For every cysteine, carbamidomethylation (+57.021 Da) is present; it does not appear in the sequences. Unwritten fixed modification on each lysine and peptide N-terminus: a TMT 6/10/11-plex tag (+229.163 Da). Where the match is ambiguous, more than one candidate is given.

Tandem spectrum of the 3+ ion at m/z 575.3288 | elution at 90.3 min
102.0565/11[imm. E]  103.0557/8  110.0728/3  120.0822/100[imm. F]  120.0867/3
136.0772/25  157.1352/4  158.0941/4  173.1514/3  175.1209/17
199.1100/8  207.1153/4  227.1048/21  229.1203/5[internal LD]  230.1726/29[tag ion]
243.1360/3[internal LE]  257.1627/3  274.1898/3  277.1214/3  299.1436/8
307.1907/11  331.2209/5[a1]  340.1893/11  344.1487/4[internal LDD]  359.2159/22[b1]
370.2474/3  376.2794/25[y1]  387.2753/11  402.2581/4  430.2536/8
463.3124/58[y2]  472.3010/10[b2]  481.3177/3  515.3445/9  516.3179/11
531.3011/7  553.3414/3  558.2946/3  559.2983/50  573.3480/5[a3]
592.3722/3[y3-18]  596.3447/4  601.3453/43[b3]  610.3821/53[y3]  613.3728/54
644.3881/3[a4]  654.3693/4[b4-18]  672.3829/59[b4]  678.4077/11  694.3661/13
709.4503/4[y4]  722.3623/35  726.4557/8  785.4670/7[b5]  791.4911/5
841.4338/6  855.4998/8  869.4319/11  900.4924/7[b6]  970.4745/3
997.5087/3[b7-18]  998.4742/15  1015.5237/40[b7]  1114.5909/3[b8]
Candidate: ELEALDDVFSK - 99%
Mods: only the fixed ones | Chemical formula: C72[13C]8H128N14[15N]2O25 | Calculated mass: 1722.9446 Da | Share of listed intensity explained: 54% | Backbone bonds with an ion: 10 of 10 | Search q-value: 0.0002 | Stretches of unproven order: none
Probable co-eluting peptide: EAEYFELPELVR/3 at m/z 575.31, with 175.1209: y1, 274.1898: y2, 387.2753: y3, 430.2536: b2, 516.3179: y4, 559.2983: b3, 613.3728: y5, 722.3623: b4, 726.4557: y6, 855.4998: y7, 869.4319: b5, 998.4742: b6

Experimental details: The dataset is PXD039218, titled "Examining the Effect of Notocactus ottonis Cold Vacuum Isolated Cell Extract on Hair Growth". Protease used: trypsin. Measured on Q Exactive (HCD).